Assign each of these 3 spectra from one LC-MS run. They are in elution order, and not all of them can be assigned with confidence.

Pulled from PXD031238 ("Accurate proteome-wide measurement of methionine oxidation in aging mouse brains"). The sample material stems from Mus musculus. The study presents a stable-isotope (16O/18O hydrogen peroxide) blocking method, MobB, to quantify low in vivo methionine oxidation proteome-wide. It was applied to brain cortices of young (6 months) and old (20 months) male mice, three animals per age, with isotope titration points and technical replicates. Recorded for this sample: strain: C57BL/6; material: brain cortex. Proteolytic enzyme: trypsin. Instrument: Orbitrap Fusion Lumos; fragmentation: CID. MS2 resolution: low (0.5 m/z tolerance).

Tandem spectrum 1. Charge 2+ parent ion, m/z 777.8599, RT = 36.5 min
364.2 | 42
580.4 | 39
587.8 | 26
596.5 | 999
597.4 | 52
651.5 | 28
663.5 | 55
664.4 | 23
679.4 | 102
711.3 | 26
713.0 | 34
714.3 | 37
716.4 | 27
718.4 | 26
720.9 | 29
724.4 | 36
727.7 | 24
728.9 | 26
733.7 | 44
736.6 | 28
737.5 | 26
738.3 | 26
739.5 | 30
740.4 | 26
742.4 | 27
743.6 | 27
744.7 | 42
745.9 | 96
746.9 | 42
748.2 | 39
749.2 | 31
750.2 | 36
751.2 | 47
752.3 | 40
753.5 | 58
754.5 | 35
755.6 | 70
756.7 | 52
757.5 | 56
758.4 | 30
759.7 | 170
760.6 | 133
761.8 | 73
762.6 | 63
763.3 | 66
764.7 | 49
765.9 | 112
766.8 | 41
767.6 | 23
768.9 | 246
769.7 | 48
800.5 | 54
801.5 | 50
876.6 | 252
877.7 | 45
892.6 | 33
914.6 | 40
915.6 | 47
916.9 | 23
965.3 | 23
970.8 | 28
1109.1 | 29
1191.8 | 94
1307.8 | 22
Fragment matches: 663.5 -> y6+ | 876.6 -> y8+ +NV | 1191.8 -> y11+ +PAM[+15.9949] | 596.5 -> y11++ | 364.2 -> b3+ +LC[+47.9847]V | 679.4 -> b6+ +PAM[+15.9949] | 892.6 -> b8+ +NV | 1307.8 -> b12+ | 651.5 -> a6+ | 768.9 -> p-H2O++ | 664.4 -> y6+ 13C | 877.7 -> y8+ 13C
Call: LC[+47.9847]VPAM[+15.9949]NVNDSVTK
Conf.: less likely

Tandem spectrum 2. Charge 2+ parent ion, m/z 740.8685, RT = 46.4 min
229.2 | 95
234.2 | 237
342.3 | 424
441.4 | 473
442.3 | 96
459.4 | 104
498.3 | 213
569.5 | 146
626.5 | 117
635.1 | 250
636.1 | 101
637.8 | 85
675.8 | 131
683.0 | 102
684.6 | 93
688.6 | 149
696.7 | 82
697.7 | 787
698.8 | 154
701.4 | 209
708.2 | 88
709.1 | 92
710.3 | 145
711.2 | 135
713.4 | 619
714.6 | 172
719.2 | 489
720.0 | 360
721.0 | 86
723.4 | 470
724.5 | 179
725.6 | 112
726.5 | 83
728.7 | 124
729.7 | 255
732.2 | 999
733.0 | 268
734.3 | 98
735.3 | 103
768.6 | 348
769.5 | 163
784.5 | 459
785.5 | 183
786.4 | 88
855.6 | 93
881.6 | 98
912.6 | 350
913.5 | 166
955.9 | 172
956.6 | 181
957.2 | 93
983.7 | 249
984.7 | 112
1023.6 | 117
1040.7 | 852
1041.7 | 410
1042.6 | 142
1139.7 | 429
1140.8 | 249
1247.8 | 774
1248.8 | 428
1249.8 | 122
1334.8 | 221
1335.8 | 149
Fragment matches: 234.2 -> y2+ +SK | 498.3 -> y4+ +C[+47.9847]L | 626.5 -> y5+ +Q | 713.4 -> y6+ +S | 784.5 -> y7+ +A | 912.6 -> y8+ +Q | 1040.7 -> y9+ +Q | 1139.7 -> y10+ +V | 229.2 -> b2+ +DL | 342.3 -> b3+ +L | 441.4 -> b4+ +V | 569.5 -> b5+ +Q | 697.7 -> b6+ +Q | 768.6 -> b7+ +A | 855.6 -> b8+ +S | 983.7 -> b9+ +Q | 1247.8 -> b11+ +C[+47.9847]L | 1334.8 -> b12+ +S | 1023.6 -> y9-NH3+ | 732.2 -> p-H2O++ | 442.3 -> b4+ 13C | 698.8 -> b6+ 13C | 714.6 -> y6+ 13C | 769.5 -> b7+ 13C | 785.5 -> y7+ 13C | 913.5 -> y8+ 13C | 984.7 -> b9+ 13C | 1041.7 -> y9+ 13C | 1140.8 -> y10+ 13C | 1248.8 -> b11+ 13C | 1335.8 -> b12+ 13C
Call: DLLVQQASQC[+47.9847]LSK
Conf.: about even

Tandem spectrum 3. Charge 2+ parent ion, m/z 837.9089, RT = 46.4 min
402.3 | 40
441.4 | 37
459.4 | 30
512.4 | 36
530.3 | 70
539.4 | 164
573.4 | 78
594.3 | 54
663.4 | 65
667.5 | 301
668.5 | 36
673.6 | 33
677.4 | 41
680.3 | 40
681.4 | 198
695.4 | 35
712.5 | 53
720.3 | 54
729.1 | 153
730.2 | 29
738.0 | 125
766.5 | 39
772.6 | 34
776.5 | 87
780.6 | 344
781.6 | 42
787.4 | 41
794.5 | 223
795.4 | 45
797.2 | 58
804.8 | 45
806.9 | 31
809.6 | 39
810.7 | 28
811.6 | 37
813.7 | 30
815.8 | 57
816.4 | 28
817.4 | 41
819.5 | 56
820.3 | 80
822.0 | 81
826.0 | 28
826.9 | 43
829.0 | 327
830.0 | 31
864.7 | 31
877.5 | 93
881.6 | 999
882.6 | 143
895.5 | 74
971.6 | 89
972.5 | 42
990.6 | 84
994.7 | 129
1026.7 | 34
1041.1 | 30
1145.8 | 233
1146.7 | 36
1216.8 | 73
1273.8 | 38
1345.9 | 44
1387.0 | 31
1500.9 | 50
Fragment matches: 402.3 -> y3+ +LNR | 539.4 -> y4+ +H | 667.5 -> y5+ +Q | 780.6 -> y6+ +L | 881.6 -> y7+ +T | 994.7 -> y8+ +L | 1145.8 -> y9+ +C[+47.9847] | 573.4 -> y9++ | 1216.8 -> y10+ +A | 1345.9 -> y11+ +E | 673.6 -> y11++ | 738.0 -> y12++ +E | 459.4 -> b4+ | 530.3 -> b5+ +A | 681.4 -> b6+ +C[+47.9847] | 794.5 -> b7+ +L | 895.5 -> b8+ +T | 1273.8 -> b11+ +LQH | 1500.9 -> b13+ +LN | 864.7 -> y7-NH3+ | 729.1 -> y12-H2O++ | 512.4 -> b5-H2O+ | 663.4 -> b6-H2O+ | 776.5 -> b7-H2O+ | 877.5 -> b8-H2O+ | 990.6 -> b9-H2O+ | 766.5 -> a7+ | 829.0 -> p-H2O++ | 668.5 -> y5+ 13C | 781.6 -> y6+ 13C | 795.4 -> b7+ 13C | 882.6 -> y7+ 13C | 1146.7 -> y9+ 13C
Call: SIEEAC[+47.9847]LTLQHLNR
Conf.: about even